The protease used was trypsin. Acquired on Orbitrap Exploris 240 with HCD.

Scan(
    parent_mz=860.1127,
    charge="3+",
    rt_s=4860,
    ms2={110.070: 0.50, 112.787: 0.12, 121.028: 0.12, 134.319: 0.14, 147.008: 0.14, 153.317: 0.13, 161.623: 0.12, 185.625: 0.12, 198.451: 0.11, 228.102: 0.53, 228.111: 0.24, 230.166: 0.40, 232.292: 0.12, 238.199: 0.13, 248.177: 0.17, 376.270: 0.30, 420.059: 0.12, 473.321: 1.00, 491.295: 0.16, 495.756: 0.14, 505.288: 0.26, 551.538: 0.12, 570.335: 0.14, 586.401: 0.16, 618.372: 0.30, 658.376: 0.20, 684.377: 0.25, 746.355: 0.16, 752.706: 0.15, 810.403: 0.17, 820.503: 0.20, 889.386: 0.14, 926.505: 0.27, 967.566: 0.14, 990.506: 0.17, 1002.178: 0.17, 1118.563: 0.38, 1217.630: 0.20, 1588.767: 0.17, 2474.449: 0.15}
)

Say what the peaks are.
y1: 376.27
y2: 473.32
y3: 586.40
y5: 820.50
y6: 967.57
b2: 505.29
b3: 618.37
b7: 990.51
b8: 1118.56
b9: 1217.63
imm H: 110.07
intact tag: 230.17

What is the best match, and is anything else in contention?
- [TMT6plex]-FQISNNGQVPC[Carbamidomethyl]HFSFIPK[TMT6plex] (0.99)

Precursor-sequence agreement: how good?
The calculated m/z is 860.1262, so the error is -15.7 ppm.